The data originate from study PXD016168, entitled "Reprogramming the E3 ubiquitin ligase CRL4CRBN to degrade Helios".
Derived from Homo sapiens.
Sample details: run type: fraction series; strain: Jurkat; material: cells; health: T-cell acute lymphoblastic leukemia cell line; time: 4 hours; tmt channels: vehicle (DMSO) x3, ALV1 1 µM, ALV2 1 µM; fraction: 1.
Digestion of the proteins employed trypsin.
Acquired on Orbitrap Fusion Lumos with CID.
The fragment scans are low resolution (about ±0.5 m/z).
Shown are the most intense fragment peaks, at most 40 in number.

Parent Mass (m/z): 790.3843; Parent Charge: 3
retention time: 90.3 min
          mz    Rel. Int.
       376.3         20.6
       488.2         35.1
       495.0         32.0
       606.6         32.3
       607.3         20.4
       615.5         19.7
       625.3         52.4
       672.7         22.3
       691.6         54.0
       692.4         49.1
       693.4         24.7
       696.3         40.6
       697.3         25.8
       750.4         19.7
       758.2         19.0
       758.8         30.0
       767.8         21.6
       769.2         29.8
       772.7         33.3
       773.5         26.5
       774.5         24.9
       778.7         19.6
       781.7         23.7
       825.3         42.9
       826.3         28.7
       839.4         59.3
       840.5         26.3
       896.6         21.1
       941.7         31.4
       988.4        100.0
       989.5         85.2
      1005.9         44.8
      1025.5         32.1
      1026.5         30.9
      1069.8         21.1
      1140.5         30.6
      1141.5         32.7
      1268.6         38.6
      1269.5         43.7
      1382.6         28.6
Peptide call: [TMT6plex]-YLGEFGEDQIYEAHQQGR (0.99)
Formula: C102[13C]4H154N27[15N]O34
Share of listed intensity explained: 54%
Backbone bonds with an ion: 10 of 17
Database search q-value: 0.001
Protein's organism: Homo sapiens
Peptide ends: one end was not made by the enzyme
Stretches of unproven order: Y1-E7, G17-R18
What each peak is:
m/z 988.4: y8
m/z 839.4: b5 or y14^2
m/z 691.6: b10^2
m/z 625.3: y5
m/z 1005.9: b15^2
m/z 825.3: y7
m/z 696.3: y6
m/z 1268.6: b9
m/z 488.2: y4
m/z 772.7: b11^2
m/z 1025.5: b7
m/z 495.0: y8^2
m/z 941.7: b14^2
m/z 1140.5: b8
m/z 826.3: y7 iso1
m/z 672.7: y11^2
m/z 1069.8: b16^2
m/z 607.3: y5-H2O
m/z 615.5: y10^2